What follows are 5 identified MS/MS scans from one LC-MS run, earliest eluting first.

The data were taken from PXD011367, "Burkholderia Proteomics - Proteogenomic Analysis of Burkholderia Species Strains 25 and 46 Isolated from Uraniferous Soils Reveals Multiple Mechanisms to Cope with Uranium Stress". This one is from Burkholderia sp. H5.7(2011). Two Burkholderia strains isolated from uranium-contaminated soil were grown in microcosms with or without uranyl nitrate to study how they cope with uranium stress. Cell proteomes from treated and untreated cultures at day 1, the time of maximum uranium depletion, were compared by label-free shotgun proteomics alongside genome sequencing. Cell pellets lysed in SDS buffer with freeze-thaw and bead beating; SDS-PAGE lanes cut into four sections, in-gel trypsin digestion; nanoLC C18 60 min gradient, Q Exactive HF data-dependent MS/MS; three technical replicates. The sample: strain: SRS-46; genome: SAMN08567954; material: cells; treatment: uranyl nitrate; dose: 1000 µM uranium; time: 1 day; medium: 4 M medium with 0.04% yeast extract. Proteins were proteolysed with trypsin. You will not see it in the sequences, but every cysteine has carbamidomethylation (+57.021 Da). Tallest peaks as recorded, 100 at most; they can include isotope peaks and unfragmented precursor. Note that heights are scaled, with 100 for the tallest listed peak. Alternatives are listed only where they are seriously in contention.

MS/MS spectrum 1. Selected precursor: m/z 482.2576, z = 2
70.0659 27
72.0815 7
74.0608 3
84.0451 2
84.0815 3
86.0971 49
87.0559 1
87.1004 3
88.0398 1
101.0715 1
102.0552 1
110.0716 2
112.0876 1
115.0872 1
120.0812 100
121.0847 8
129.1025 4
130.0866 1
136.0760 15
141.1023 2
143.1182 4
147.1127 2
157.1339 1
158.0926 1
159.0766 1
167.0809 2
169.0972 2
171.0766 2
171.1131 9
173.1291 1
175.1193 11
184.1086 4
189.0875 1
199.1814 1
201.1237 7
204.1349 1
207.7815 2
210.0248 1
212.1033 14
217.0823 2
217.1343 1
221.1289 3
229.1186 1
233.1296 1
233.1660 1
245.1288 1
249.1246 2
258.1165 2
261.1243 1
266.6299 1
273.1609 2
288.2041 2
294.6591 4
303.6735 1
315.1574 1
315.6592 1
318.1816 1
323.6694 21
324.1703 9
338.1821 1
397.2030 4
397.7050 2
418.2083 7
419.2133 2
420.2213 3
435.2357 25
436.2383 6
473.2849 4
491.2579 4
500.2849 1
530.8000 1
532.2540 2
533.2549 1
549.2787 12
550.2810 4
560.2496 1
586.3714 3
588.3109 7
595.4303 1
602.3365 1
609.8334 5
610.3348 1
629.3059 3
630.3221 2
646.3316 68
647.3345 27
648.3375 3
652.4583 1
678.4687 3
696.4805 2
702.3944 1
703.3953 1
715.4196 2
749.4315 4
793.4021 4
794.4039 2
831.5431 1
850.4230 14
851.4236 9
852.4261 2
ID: LGFPNPYR
P(correct): 99%
Interpreted peaks: 70.07 Imm-P, 86.10 Imm-L/I, 87.06 Imm-N, 87.10 Imm-L/I 13C, 112.09 Imm-R-NH3, 120.08 Imm-F, 121.08 Imm-F 13C, 136.08 Imm-Y, 143.12 a2+, 158.09 y1-NH3+, 171.11 b2+, 175.12 y1+, 184.11 internal-PN-CO, 212.10 internal-PN, 217.13 internal-FP-CO, 233.13 internal-PY-CO, 245.13 internal-FP, 261.12 internal-PY, 266.63 y4-NH3++, 315.16 y5-NH3++, 315.66 y5-NH3++ 13C, 318.18 b3+, 323.67 y5++, 324.17 y5++ 13C, 338.18 y2+, 397.20 y6++, 397.71 y6++ 13C, 418.21 y3-NH3+, 419.21 y3-NH3+ 13C, 435.24 y3+, 436.24 y3+ 13C, 532.25 y4-NH3+, 533.25 y4-NH3+ 13C, 549.28 y4+, 550.28 y4+ 13C, 629.31 y5-NH3+, 646.33 y5+, 647.33 y5+ 13C, 648.34 y5+ 13C2, 793.40 y6+, 794.40 y6+ 13C, 850.42 y7+, 851.42 y7+ 13C, 852.43 y7+ 13C2

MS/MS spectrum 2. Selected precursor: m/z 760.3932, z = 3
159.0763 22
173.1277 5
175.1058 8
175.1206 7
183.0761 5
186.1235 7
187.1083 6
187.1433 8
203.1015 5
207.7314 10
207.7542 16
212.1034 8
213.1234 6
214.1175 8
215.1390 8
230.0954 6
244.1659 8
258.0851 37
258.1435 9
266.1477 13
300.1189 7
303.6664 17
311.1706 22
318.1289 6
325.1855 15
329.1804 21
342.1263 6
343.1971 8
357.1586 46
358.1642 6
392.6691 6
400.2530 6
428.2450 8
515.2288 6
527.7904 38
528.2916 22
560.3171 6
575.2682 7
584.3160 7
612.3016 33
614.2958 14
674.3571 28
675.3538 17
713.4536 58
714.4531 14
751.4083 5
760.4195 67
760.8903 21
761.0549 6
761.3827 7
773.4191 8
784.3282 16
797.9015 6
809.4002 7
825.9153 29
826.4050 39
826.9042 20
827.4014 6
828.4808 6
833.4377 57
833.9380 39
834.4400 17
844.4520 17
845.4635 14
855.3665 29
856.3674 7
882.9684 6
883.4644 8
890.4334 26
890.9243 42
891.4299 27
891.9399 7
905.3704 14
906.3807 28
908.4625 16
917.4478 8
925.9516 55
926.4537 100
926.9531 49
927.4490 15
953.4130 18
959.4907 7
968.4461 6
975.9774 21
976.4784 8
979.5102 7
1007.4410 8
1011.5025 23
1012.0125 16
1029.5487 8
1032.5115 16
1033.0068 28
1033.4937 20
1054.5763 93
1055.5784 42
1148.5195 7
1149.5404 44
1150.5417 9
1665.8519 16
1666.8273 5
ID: TGVPCVPGSEGALPEDPKEIVK
P(correct): 90%
Interpreted peaks: 159.08 b2+, 258.14 b3+, 342.13 internal-PED, 357.16 internal-VPC, 358.16 internal-VPC 13C, 515.23 b5+, 527.79 y9++, 528.29 y9++ 13C, 614.30 b6+, 713.45 y6+, 714.45 y6+ 13C, 828.48 y7+, 833.44 y16++, 833.94 y16++ 13C, 834.44 y16++ 13C2, 882.97 y17++, 883.46 y17++ 13C, 1011.50 y19++, 1012.01 y19++ 13C, 1054.58 y9+, 1055.58 y9+ 13C, 1665.85 y16+

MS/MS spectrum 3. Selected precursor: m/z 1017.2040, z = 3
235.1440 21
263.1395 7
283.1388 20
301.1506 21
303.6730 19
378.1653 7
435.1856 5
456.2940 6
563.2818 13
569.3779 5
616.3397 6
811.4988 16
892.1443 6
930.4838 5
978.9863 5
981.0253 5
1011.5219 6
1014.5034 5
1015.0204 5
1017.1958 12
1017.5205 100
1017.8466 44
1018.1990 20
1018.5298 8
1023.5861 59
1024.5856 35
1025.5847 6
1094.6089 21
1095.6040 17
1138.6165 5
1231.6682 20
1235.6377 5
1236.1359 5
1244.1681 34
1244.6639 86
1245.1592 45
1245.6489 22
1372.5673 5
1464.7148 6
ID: YVDGKPDSIDTVVLSTQHAPDIELPALR
P(correct): 90%
Interpreted peaks: 235.14 a2+, 263.14 b2+, 301.15 internal-DGK, 378.17 b3+, 435.19 b4+, 456.29 y4+, 563.28 b5+, 569.38 y5+, 616.34 y11++, 811.50 y7+, 1011.52 prec-NH3+++, 1017.20 prec+++, 1023.59 y9+, 1024.59 y9+ 13C, 1025.58 y9+ 13C2, 1094.61 y10+, 1095.60 y10+ 13C, 1231.67 y11+, 1235.64 y23-NH3++, 1236.14 y23-NH3++ 13C, 1244.17 y23++, 1244.66 y23++ 13C, 1245.16 y23++ 13C2

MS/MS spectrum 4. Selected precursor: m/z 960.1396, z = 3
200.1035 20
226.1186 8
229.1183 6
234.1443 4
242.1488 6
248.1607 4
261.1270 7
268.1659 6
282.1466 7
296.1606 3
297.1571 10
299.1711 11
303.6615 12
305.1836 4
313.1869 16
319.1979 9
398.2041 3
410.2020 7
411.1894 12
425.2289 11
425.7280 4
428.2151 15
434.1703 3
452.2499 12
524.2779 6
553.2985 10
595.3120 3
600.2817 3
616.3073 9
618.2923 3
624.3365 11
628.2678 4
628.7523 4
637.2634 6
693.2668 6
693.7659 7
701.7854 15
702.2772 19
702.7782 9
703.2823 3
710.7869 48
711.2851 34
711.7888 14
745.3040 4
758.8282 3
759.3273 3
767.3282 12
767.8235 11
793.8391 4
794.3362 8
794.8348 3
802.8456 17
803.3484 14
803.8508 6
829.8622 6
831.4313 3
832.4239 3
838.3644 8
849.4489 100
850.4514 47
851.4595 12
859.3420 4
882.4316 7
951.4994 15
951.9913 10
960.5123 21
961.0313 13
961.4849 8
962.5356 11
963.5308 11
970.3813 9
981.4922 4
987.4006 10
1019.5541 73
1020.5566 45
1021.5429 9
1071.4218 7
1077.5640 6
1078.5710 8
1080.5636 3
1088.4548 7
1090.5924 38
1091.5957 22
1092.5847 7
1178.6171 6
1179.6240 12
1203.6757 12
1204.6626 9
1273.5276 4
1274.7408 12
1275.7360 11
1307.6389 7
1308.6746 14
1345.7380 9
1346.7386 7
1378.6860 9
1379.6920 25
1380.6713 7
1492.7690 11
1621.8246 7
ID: QAIDDDSNQTGQM(+15.99)LAALAGLPQATFASK
P(correct): 99%
Interpreted peaks: 200.10 b2+, 226.12 internal-PQ, 229.12 internal-ID, 234.14 y2+, 242.15 internal-LAG, 261.13 internal-M(+15.99)L, 268.17 internal-GLP, 296.16 b3-NH3+, 297.16 internal-PQA, 303.66 y6-H2O++, 305.18 y3+, 313.19 b3+, 398.20 internal-PQAT, 410.20 b4-H2O+, 411.19 b4-NH3+, 425.23 y8++, 425.73 y8++ 13C, 428.22 b4+, 434.17 internal-TGQM(+15.99), 452.25 y4+, 553.30 y5+, 616.31 internal-PQATFA, 624.34 y6+, 745.30 b7+, 831.43 y8-H2O+, 832.42 y8-NH3+, 849.45 y8+, 850.45 y8+ 13C, 851.46 y8+ 13C2, 859.34 b8+, 962.54 y9+, 963.53 y9+ 13C, 970.38 b9-NH3+, 987.40 b9+, 1019.55 y10+, 1020.56 y10+ 13C, 1071.42 b10-NH3+, 1088.45 b10+, 1090.59 y11+, 1091.60 y11+ 13C, 1203.68 y12+, 1273.53 b12+, 1345.74 y14+, 1346.74 y14+ 13C

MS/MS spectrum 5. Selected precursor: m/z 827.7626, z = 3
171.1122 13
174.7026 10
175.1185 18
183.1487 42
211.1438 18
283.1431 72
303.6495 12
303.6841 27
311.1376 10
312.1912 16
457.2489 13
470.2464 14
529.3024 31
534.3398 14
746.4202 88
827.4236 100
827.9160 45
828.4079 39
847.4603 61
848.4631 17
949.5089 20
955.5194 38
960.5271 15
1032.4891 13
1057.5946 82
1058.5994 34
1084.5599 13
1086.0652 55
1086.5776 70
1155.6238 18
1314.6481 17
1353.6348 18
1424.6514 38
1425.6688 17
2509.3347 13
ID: YFGTDGIRGTVGEAPITPDFVLR
P(correct): 90%
Interpreted peaks: 171.11 internal-GI, 175.12 y1+, 183.15 internal-PI-CO, 211.14 internal-PI, 283.14 a2+, 311.14 b2+, 312.19 internal-PIT, 529.30 y9++, 534.34 y4+, 746.42 y6+, 847.46 y7+, 848.46 y7+ 13C, 949.51 y18++, 1057.59 y9+, 1058.60 y9+ 13C, 1086.07 y21++, 1353.63 b13+, 1424.65 b14+